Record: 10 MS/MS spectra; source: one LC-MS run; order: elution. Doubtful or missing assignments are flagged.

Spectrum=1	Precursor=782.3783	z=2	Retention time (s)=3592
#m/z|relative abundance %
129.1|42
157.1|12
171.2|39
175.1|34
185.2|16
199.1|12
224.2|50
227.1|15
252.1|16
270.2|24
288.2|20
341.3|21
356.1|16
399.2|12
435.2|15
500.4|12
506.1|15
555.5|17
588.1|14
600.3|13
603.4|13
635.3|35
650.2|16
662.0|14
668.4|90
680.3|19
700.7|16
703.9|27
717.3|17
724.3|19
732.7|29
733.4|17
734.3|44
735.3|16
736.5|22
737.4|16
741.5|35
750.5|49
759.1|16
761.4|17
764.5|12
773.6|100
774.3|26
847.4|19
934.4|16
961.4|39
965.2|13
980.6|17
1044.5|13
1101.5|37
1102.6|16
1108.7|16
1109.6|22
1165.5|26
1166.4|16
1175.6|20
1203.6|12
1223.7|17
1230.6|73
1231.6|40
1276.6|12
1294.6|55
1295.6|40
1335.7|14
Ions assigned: 175.1 y1, 435.2 y3, 506.1 y4, 635.3 y5, 734.3 y6, 847.4 y7, 961.4 y8, 1165.5 y10, 1294.6 y11, 270.2 b2, 399.2 b3, 603.4 b5, 717.3 b6, 157.1 y1-H2O, 1276.6 y11-H2O, 252.1 b2-H2O, 773.6 p-H2O++, 735.3 y6 iso1, 1166.4 y10 iso1, 1295.6 y11 iso1
Rank 1: (+42.01)-VKEGM(+15.99)NIVEAMER
Conf.: 0.75
Next best: VK(+42.01)EGM(+15.99)NIVEAMER (0.15)
Observed mass: 1562.742 Da

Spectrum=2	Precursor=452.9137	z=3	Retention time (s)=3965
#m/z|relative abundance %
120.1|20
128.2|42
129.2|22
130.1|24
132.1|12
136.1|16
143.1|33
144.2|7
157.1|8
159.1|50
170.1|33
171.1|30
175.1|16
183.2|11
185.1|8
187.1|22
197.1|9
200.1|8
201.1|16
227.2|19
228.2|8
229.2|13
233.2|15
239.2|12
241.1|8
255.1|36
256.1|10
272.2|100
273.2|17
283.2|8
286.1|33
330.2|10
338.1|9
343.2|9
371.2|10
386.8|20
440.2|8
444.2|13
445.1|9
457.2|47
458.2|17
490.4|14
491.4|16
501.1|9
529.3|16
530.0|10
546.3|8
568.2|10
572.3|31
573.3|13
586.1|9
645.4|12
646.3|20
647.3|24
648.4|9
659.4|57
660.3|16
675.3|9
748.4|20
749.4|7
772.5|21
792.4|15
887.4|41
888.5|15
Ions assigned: 175.1 y1, 272.2 y2, 457.2 y4, 229.2 y4++, 572.3 y5, 659.4 y6, 330.2 y6++, 772.5 y7, 386.8 y7++, 887.4 y8, 444.2 y8++, 501.1 y9++, 529.3 y10++, 586.1 y11++, 157.1 y1-H2O, 255.1 y2-NH3, 440.2 y4-NH3, 283.2 b2-NH3, 159.1 imm. W, 458.2 y4 iso1, 573.3 y5 iso1, 660.3 y6 iso1, 888.5 y8 iso1
Rank 1: WIGLDLSN(+0.98)GKPR
Conf.: 0.90
Formula: C61H97N17O18 | Observed mass: 1355.719 Da

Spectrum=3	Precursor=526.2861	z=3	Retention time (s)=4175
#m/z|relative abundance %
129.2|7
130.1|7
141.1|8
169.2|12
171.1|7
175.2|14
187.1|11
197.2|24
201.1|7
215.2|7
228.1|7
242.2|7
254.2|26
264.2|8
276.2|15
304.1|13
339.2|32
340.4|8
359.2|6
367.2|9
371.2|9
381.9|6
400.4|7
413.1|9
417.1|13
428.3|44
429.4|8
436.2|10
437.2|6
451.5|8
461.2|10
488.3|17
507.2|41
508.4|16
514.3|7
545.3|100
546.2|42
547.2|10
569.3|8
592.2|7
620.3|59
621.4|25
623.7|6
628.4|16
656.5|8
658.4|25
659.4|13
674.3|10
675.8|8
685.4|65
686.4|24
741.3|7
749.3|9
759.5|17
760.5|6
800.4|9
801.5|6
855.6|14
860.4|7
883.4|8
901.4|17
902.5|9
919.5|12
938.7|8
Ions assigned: 175.2 y1, 304.1 y2, 488.3 y4, 545.3 y5, 658.4 y6, 759.5 y7, 860.4 y8, 228.1 b2, 436.2 b4, 507.2 b5, 254.2 b5++, 620.3 b6, 359.2 b7++, 919.5 b9, 371.2 y7-H2O++, 800.4 b8-H2O, 901.4 b9-H2O, 628.4 b13-H2O++, 508.4 b5 iso1, 546.2 y5 iso1, 621.4 b6 iso1, 659.4 y6 iso1, 760.5 y7 iso1, 902.5 b9-H2O iso1
Rank 1: (+42.01)-NAAHALPTTLGALER
Conf.: 0.75
Observed mass: 1575.836 Da

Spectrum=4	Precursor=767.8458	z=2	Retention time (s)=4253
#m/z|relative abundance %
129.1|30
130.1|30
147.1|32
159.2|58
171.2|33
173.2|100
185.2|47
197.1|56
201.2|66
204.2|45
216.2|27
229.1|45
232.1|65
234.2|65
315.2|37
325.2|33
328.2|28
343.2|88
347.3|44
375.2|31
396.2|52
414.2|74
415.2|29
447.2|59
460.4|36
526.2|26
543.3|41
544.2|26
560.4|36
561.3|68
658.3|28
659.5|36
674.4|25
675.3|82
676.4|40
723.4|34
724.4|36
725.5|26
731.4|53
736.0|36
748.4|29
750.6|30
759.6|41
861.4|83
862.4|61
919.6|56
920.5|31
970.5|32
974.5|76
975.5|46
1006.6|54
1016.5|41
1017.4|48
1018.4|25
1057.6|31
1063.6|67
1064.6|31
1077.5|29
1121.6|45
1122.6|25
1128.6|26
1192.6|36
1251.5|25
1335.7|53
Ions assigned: 147.1 y1, 204.2 y2, 447.2 y4, 560.4 y5, 675.3 y6, 861.4 y7, 974.5 y8, 1121.6 y9, 1192.6 y10, 343.2 b3, 414.2 b4, 561.3 b5, 674.4 b6, 658.3 y6-NH3, 197.1 b2-H2O, 325.2 b3-H2O, 396.2 b4-H2O, 543.3 b5-H2O, 315.2 a3, 159.2 imm. W, 415.2 b4 iso1, 676.4 y6 iso1, 1122.6 y9 iso1
Rank 1: (+42.01)-DGQAM(+15.99)LWDLNEGK
Conf.: 0.25
Observed mass: 1533.677 Da

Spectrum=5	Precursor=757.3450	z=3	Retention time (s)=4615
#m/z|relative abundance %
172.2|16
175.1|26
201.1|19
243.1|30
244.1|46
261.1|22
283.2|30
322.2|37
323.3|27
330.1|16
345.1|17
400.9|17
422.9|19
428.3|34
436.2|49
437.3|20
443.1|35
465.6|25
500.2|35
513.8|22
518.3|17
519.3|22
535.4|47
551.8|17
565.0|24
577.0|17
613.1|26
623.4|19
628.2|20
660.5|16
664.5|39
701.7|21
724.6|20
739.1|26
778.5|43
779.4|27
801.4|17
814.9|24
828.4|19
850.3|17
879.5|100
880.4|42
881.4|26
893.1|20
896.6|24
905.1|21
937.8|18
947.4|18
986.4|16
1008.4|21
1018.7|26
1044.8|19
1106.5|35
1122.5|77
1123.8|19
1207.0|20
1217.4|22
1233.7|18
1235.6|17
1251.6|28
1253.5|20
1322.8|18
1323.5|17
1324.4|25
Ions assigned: 175.1 y1, 322.2 y2, 436.2 y3, 535.4 y4, 664.5 y5, 778.5 y6, 879.5 y7, 1008.4 y8, 1122.5 y9, 1251.6 y10, 1322.8 y11, 905.1 y16++, 519.3 b5, 801.4 b8, 518.3 y4-NH3, 244.1 b2-H2O, 437.3 y3 iso1, 779.4 y6 iso1, 880.4 y7 iso1
Rank 1: (+43.01)-AM(+15.99)LSGPGQFAENETNEVNFR
Conf.: 0.65
Observed mass: 2269.013 Da

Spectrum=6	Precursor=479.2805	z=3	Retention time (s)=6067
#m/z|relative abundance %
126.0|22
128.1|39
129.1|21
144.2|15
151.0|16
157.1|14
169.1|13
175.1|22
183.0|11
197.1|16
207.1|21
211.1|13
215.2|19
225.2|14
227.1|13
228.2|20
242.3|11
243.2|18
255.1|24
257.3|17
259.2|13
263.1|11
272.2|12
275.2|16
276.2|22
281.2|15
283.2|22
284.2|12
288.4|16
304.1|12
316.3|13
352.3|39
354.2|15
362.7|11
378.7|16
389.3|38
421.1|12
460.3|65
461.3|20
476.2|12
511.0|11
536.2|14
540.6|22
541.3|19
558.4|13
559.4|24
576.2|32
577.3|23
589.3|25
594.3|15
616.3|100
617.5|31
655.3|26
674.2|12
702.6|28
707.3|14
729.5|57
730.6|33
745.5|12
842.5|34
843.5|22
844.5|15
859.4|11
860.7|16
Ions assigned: 175.1 y1, 276.2 y2, 389.3 y3, 460.3 y4, 559.4 y5, 616.3 y6, 729.5 y7, 842.5 y8, 594.3 b5, 707.3 b6, 354.2 b6++, 157.1 y1-H2O, 259.2 y2-NH3, 859.4 b8-H2O, 541.3 y10++ or y5-H2O, 461.3 y4 iso1, 617.5 y6 iso1, 730.6 y7 iso1, 843.5 y8 iso1
Rank 1: (+42.01)-EAITHLLGVALTR
Conf.: 0.75
Observed mass: 1434.820 Da

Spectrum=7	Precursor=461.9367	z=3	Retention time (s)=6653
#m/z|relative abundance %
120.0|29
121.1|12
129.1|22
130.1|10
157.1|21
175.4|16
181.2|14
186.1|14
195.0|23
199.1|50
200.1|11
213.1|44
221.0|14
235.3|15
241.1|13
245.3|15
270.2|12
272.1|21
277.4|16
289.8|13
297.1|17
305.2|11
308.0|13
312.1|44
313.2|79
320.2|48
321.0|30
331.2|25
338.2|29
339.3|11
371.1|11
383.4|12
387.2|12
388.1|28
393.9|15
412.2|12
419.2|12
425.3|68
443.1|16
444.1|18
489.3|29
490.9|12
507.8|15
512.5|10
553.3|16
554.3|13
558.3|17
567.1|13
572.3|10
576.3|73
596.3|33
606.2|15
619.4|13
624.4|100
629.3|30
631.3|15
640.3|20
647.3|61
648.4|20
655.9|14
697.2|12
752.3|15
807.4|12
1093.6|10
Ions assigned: 388.1 y3, 489.3 y4, 245.3 y4++, 576.3 y5, 647.3 y6, 213.1 b2, 312.1 b3, 425.3 b4, 553.3 b5, 624.4 b6, 157.1 y1-H2O, 272.1 y2-NH3, 558.3 y5-H2O, 596.3 b12-H2O++, 648.4 y6 iso1
Rank 1: (+42.01)-VAVLQALASTVNR
Conf.: 0.90
Formula: C60H106N18O19 | Observed mass: 1382.788 Da

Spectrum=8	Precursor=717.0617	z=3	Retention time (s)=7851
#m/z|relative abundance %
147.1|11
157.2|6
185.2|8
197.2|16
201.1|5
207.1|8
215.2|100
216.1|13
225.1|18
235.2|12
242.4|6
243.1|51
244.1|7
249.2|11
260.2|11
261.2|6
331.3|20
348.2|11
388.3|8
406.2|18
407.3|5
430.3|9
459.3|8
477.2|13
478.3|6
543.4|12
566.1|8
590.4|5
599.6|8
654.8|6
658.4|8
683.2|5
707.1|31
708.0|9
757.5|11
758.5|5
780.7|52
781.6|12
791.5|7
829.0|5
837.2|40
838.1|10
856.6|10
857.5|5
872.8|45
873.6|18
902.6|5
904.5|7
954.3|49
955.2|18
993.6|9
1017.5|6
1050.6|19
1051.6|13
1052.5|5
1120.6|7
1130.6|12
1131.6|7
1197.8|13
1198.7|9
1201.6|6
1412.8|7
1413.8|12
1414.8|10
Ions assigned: 147.1 y1, 260.2 y2, 331.3 y3, 430.3 y4, 543.4 y5, 658.4 y6, 757.5 y7, 856.6 y8, 993.6 y9, 1050.6 y10, 1197.8 y11, 599.6 y11++, 1412.8 y13, 707.1 y13++, 780.7 y14++, 837.2 y15++, 872.8 y16++, 954.3 y17++, 243.1 b2, 406.2 b3, 477.2 b4, 225.1 b2-H2O, 388.3 b3-H2O, 459.3 b4-H2O, 215.2 a2, 407.3 b3 iso1, 758.5 y7 iso1, 857.5 y8 iso1, 1051.6 y10 iso1, 1198.7 y11 iso1
Rank 1: (+42.01)-SLYALFSQFGHVVDIVALK
Conf.: 0.80
Observed mass: 2148.163 Da

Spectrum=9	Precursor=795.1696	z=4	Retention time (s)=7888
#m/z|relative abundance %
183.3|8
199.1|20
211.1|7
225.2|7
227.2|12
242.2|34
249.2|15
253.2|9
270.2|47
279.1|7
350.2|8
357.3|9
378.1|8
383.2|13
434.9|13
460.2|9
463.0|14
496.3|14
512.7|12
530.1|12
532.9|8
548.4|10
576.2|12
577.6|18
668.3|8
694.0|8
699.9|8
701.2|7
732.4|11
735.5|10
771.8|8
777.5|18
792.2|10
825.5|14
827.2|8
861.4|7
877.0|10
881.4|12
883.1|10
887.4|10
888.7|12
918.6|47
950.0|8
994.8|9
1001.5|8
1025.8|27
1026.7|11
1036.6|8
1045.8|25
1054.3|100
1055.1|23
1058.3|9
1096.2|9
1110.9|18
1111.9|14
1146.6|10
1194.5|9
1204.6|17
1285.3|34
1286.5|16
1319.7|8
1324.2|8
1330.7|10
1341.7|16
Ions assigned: 777.5 y6, 732.4 y12++, 825.5 y14++, 883.1 y15++, 918.6 y16++, 1025.8 y18++, 1054.3 y19++, 1110.9 y20++, 1146.6 y21++, 1285.3 y23++, 1341.7 y24++, 270.2 b2, 383.2 b3, 496.3 b4, 1001.5 y8-H2O, 253.2 b2-NH3, 242.2 a2, 887.4 b7 or y7-H2O
Rank 1: (+42.01)-NLLILYDAIGTLADSVGHHLNQPEYIQK
Conf.: 0.30
Observed mass: 3176.649 Da

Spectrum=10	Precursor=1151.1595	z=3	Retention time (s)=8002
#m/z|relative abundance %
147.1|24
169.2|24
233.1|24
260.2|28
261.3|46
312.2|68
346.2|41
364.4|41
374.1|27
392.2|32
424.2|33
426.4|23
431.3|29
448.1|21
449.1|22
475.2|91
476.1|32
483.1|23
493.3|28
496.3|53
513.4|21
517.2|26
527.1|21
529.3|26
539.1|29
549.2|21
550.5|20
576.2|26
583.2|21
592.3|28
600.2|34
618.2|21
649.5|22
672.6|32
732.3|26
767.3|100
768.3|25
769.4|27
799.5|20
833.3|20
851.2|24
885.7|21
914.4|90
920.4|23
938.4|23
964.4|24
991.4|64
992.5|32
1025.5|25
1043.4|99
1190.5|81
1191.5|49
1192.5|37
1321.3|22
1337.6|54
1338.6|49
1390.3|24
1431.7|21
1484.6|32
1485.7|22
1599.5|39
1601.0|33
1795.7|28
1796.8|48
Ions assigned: 147.1 y1, 261.3 y2, 424.2 y3, 539.1 y4, 767.3 y5, 914.4 y6, 1043.4 y7, 1190.5 y8, 1337.6 y9, 1484.6 y10, 1599.5 y11, 1795.7 y13, 392.2 b2, 493.3 b3, 592.3 b4, 851.2 b7, 426.4 b7++, 938.4 b8, 1025.5 y7-H2O, 374.1 b2-H2O, 475.2 b3-H2O, 920.4 b8-H2O, 991.4 b9-H2O, 769.4 b15-H2O++, 476.1 b3-H2O iso1, 768.3 y5 iso1, 992.5 b9-H2O iso1, 1191.5 y8 iso1, 1338.6 y9 iso1, 1485.7 y10 iso1
Rank 1: (+42.01)-YWTVGSDSAVTSSGDTPVDFFFEFC(+125.05)DYNK
Conf.: 0.80
Observed mass: 3450.457 Da

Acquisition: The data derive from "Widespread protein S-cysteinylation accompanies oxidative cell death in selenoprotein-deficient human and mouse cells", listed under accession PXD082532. Species in the dataset: Homo sapiens and Mus musculus. Protein digestion was performed with trypsin. Mass spectrometer: Orbitrap Fusion Lumos. Fragmentation method: HCD. Fragment tolerance: 0.5 m/z.